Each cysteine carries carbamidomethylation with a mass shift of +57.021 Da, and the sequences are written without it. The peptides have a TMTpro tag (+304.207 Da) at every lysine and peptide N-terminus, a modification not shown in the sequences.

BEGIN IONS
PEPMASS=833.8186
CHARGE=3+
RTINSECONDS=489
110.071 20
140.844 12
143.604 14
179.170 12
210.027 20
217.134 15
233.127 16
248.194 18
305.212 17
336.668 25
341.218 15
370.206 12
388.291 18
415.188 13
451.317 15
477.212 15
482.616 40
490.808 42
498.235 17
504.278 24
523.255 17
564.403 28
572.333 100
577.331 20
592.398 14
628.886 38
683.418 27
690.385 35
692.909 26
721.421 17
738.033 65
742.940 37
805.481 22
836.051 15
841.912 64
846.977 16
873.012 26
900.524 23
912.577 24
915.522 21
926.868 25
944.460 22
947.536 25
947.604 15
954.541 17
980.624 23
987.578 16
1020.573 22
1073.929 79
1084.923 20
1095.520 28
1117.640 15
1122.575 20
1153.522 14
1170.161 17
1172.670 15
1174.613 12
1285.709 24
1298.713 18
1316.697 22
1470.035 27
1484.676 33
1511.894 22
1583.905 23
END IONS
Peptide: KQDYLQGAPYYLK 99%
Calculated mass: 2498.4355 Da
Error: -0.6 ppm
Bond coverage: 8 of 12
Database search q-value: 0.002
Source protein: Ubiquitin carboxyl-terminal hydrolase 40 (USP40, Q9NVE5)
Observed mass: 2498.434 Da
Order taken from the database: K1-D3, P9-Y11
Fragment ions: y1 (451.317); b3^2 (490.808); y2 (564.403); b4^2 (572.333); b5^2 (628.886); b6^2 (692.909); b7^2 (721.421); y5 (987.578)

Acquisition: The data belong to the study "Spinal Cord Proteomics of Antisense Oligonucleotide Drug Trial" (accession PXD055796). Source species: Homo sapiens. The sample: run type: fraction series; material: spinal cord tissue; extract: high-pH reversed-phase peptide fraction; fraction: 25. Proteins were cut into peptides with trypsin. Instrument: Orbitrap Astral, HCD.